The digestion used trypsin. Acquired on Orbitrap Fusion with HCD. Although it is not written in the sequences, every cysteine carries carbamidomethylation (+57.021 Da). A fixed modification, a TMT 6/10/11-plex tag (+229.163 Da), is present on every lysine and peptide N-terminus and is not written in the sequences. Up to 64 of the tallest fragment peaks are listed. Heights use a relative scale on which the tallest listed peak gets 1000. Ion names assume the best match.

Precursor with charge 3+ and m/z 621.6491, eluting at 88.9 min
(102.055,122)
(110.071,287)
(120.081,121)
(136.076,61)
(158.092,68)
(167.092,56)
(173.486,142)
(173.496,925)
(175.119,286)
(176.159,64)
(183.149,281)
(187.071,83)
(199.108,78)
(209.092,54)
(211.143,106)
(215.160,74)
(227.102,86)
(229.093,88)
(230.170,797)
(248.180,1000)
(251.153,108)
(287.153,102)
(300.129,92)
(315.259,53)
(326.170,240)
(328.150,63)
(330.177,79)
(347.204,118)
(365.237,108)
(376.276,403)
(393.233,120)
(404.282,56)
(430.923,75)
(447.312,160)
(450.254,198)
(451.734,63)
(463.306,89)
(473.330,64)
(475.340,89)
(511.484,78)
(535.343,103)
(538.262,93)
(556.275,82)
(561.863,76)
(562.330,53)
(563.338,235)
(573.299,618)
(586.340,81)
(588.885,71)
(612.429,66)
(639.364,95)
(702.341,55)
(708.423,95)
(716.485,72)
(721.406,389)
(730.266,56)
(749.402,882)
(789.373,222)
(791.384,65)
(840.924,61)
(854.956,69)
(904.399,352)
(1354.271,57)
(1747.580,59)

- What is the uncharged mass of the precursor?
  Computed: 1861.925 Da. Method: (m/z − 1.00728) × 3.

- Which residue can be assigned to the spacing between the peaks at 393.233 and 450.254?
  A gap of 57.021 fits glycine (G), residue mass 57.021.

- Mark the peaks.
  175.119 [y1], 347.204 [y3], 573.299 [y5], 287.153 [y5++], 702.341 [y6], 789.373 [y7], 904.399 [y8], 393.233 [b1], 450.254 [b2], 563.338 [b3], 749.402 [b5], 158.092 [y1-NH3], 330.177 [y3-NH3], 556.275 [y5-NH3], 365.237 [a1], 535.343 [a3], 721.406 [a5], 326.170 [int PLD], 328.150 [int PET], 102.055 [Imm-E], 136.076 [Imm-Y], 230.170 [whole tag]

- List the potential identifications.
    YGIGEPLDSEPETAR [0.99]